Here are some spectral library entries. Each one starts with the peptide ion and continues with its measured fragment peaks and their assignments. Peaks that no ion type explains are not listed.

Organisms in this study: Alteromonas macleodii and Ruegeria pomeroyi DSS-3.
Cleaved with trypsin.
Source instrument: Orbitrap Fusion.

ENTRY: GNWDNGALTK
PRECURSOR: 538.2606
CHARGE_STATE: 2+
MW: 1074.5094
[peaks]
mz:159.0912 int:100 imm W
mz:718.3720 int:66 y7
mz:603.3445 int:48 y6
mz:444.2177 int:48 y8-NH3^2
mz:248.1599 int:47 y2
mz:172.0713 int:26 b2
mz:489.3012 int:25 y5
mz:361.2440 int:21 y3
mz:155.0448 int:21 b2-NH3
mz:341.1216 int:14 b3-NH3
mz:415.2533 int:13 y4-NH3
mz:230.1489 int:10 y2-H2O
$$$$
Certainty: 99%

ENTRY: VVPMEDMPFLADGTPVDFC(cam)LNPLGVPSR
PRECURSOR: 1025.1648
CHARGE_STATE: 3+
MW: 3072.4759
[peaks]
mz:359.2031 int:100 y3
mz:725.4289 int:48 y7
mz:1570.8052 int:29 y14
mz:473.1700 int:23 int PMED
mz:839.4738 int:22 y8
mz:312.1547 int:22 int PVD
mz:515.2932 int:22 y5
mz:1374.6808 int:15 y12
mz:604.2067 int:15 int PMEDM
mz:1259.6589 int:13 y11
mz:1112.5867 int:13 y10
mz:175.1187 int:12 y1
mz:358.1425 int:12 int PME
mz:952.5626 int:11 y9
mz:458.2738 int:10 y4
mz:171.1490 int:9 a2
mz:169.1332 int:9 int VP-CO
mz:544.2773 int:8 int PFLAD
mz:342.1754 int:7 y3-NH3
mz:229.1000 int:7 int PM
mz:268.1653 int:7 int PLG
mz:802.3451 int:7 b7
mz:245.1274 int:7 y2-NH3
mz:785.9050 int:6 y14^2
mz:358.2113 int:5 int PFL
mz:197.1280 int:5 int VP
mz:199.1438 int:5 b2
mz:201.1052 int:5 int PM-CO
mz:183.1490 int:5 int PL-CO
mz:628.3793 int:5 y6
mz:300.1543 int:4 int LAD
mz:341.1920 int:4 y3-H2O
mz:388.1639 int:4 int C(cam)LN
mz:423.1328 int:4 int DFC(cam)
mz:1473.7543 int:4 y13
mz:1160.5471 int:4 b10 iso1
mz:363.2172 int:4 y7^2
mz:211.1437 int:3 int PL
mz:1159.5500 int:3 b10
mz:459.2222 int:3 int PVDF
mz:429.2516 int:3 int PFLA
mz:308.1054 int:3 int FC(cam)
mz:1503.6805 int:3 b14
$$$$
Certainty: 99%

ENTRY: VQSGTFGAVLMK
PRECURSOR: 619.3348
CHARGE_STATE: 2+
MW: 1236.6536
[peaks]
mz:1010.5327 int:100 y10
mz:228.1339 int:88 b2
mz:211.1072 int:55 b2-NH3
mz:391.2370 int:36 y3
mz:278.1530 int:27 y2
mz:765.4332 int:22 y7
mz:602.2919 int:22 b6-H2O
mz:490.3073 int:22 y4
mz:560.7919 int:21 y11-H2O^2
mz:923.5020 int:21 y9
mz:1121.5686 int:15 y11-NH3
mz:315.1652 int:14 b3
mz:992.5266 int:12 y10-H2O
mz:200.1391 int:12 a2
mz:866.4781 int:9 y8
mz:216.0973 int:8 int QS
mz:276.1334 int:8 int FGA
mz:341.2182 int:7 int GAVL
mz:198.0866 int:6 int QS-H2O
mz:375.2029 int:6 int FGAV
$$$$
Certainty: 99%

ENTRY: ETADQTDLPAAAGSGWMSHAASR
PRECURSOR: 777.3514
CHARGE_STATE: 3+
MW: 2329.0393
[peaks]
mz:728.8387 int:100 y15^2
mz:1146.5096 int:63 y11
mz:1217.5449 int:46 y12
mz:240.1339 int:42 int PAA
mz:1456.6742 int:41 y15
mz:213.0867 int:41 b2-H2O
mz:759.3541 int:39 y7
mz:169.0969 int:32 int PA
mz:399.1499 int:31 b4-H2O
mz:1002.4543 int:30 y9
mz:1288.5824 int:26 y13
mz:244.0917 int:26 int DQ
mz:404.2251 int:23 y4
mz:1089.4896 int:23 y10
mz:311.1706 int:22 int PAAA
mz:541.2839 int:22 y5
mz:644.7957 int:22 y13^2
mz:284.1234 int:20 b3-H2O
mz:333.1870 int:18 y3
mz:187.0713 int:17 int AD
mz:785.3837 int:17 y16^2
mz:945.4332 int:17 y8
mz:609.2766 int:16 y12^2
mz:416.1777 int:16 int TADQ
mz:345.1401 int:14 int DQT
mz:175.1188 int:14 y1
mz:1359.6168 int:13 y14
mz:203.1020 int:13 a2
mz:159.0911 int:12 imm W
mz:262.1509 int:12 y2
mz:680.3167 int:12 y14^2
mz:327.1292 int:12 int DQT-H2O
mz:573.7568 int:11 y11^2
mz:231.0971 int:11 b2
mz:315.1284 int:10 int ADQ
mz:527.2043 int:10 b5-H2O
mz:460.1657 int:9 int DQTD
mz:719.8397 int:9 y15-H2O^2
mz:288.1185 int:8 int TAD
mz:545.2458 int:8 y10^2
mz:217.0817 int:7 int TD
mz:893.4138 int:7 y18^2
mz:501.7311 int:6 y9^2
$$$$
Certainty: 99%